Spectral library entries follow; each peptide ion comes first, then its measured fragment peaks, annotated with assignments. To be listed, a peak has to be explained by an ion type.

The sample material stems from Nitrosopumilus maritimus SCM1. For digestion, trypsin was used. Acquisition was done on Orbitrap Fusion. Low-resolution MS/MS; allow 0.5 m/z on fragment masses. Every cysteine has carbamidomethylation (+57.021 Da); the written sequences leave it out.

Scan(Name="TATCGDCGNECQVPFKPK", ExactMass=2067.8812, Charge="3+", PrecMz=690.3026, Mz=[1003.6, 948.9, 898.4, 818.4, 732.3, 716.5, 715.4, 617.4, 616.4, 524.8, 372.2, 308.7, 244.1, 226.1, 173.1, 145.1], RelativeIntensity=[8.8, 18.8, 10.7, 23.4, 7.1, 7.3, 12.7, 30.5, 100.0, 6.6, 13.5, 13.2, 24.4, 6.2, 32.2, 36.7], label=["y(8)", "y(16) 2+", "y(15) 2+", "y(14) 2+", "y(12) 2+", "y(6) M+1", "y(6)", "y(5) M+1", "y(5)", "b(10)-H2O 2+", "y(3)", "y(5) 2+", "y(2)", "y(2)-H2O", "b(2)", "a(2)"])
Posterior probability: 99%